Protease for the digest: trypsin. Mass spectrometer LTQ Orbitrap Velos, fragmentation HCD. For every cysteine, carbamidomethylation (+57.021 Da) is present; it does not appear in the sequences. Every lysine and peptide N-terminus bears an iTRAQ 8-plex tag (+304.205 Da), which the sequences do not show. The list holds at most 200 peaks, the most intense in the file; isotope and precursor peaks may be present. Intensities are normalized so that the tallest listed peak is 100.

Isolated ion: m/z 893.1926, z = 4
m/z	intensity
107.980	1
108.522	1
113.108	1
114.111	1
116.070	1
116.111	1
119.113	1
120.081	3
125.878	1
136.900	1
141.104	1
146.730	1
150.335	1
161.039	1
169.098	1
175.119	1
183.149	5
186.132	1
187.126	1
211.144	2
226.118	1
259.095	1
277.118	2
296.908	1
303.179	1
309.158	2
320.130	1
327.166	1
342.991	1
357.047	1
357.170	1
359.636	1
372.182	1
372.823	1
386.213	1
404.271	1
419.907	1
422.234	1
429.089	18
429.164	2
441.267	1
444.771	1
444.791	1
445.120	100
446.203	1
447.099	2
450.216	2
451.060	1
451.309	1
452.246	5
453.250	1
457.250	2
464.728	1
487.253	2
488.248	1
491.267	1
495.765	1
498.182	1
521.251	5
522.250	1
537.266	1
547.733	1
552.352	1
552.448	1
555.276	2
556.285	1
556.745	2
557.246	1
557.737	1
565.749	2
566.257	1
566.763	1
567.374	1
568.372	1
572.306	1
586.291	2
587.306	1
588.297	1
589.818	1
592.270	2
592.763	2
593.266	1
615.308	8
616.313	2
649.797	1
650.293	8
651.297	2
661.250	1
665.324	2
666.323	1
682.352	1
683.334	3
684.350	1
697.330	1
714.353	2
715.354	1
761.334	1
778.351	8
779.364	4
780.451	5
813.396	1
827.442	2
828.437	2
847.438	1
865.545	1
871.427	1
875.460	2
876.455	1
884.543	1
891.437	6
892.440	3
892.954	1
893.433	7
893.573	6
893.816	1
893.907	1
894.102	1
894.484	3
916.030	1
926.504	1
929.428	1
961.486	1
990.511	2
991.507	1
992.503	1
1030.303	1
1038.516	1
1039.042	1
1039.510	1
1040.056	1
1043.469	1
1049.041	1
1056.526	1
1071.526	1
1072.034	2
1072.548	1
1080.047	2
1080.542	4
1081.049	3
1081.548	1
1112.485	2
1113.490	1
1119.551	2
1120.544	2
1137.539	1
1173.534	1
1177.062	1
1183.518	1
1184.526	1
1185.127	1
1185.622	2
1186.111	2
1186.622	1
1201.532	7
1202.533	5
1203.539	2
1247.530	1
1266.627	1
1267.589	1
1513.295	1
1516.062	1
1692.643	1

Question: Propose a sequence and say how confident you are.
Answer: M(ox)YPTDDSAPLPAGTLDQPLFEVIQEAM(ox)QR
Estimated confidence: very high, 99%

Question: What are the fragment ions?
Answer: 113.108 tag reporter, 114.111 tag reporter, 116.111 tag reporter, 119.113 tag reporter, 175.119 y1, 226.118 internal-PAG, 303.179 y2, 327.166 internal-PAGT, 386.213 y3-CH4SO, 429.164 internal-PTDD, 450.216 y3, 452.246 b1, 453.250 b1 iso1, 457.250 y4-CH4SO, 487.253 internal-PLFE, 488.248 internal-PLFE iso1, 521.251 y4, 522.250 y4 iso1, 555.276 internal-PAGTLD, 556.285 internal-PAGTLD iso1, 586.291 y5-CH4SO, 615.308 b2, 616.313 b2 iso1, 650.293 y5, 651.297 y5 iso1, 714.353 y6-CH4SO, 715.354 y26++++, 761.334 y6-NH3, 778.351 y6, 779.364 y6 iso1, 827.442 y7-CH4SO, 828.437 y7-CH4SO iso1, 891.437 y7, 892.440 y7 iso1, 926.504 y8-CH4SO, 990.511 y8, 991.507 y8 iso1, 992.503 y8 iso2, 1043.469 b6, 1071.526 y19-NH3++, 1072.034 y19-NH3++ iso1, 1072.548 y19-NH3++ iso2, 1080.047 y19++, 1080.542 y19++ iso1, 1081.049 y19++ iso2, 1081.548 y19++ iso3, 1112.485 b7-H2O, 1113.490 b7-H2O iso1, 1119.551 y9, 1120.544 y9 iso1, 1137.539 b8-CH4SO, 1173.534 a8, 1183.518 b8-H2O, 1184.526 b8-H2O iso1, 1185.127 y21++, 1201.532 b8, 1202.533 b8 iso1, 1203.539 b8 iso2, 1266.627 y10